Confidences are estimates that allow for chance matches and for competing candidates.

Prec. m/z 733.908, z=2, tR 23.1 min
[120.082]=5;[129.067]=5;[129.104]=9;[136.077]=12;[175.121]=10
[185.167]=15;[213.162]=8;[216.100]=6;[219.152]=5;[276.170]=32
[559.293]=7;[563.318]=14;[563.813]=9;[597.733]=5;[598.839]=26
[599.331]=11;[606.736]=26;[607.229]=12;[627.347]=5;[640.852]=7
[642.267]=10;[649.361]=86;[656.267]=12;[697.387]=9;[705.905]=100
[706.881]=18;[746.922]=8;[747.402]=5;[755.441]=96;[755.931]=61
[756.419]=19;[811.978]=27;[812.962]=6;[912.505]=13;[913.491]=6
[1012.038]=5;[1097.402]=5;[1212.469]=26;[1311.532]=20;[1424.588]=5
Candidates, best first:
1. VFEGPPKPEEPLK, 0.60
Neutral mass: 1465.801 Da
Fragment annotation: imm. F (120.082) | y1-H2O (129.104) | a2 (219.152)

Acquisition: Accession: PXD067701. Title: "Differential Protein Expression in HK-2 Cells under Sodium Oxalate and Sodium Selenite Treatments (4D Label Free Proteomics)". The specimen is from Homo sapiens. Sample details: strain: HK-2; material: cells. Protease: trypsin. Instrument: Q Exactive; fragmentation: HCD.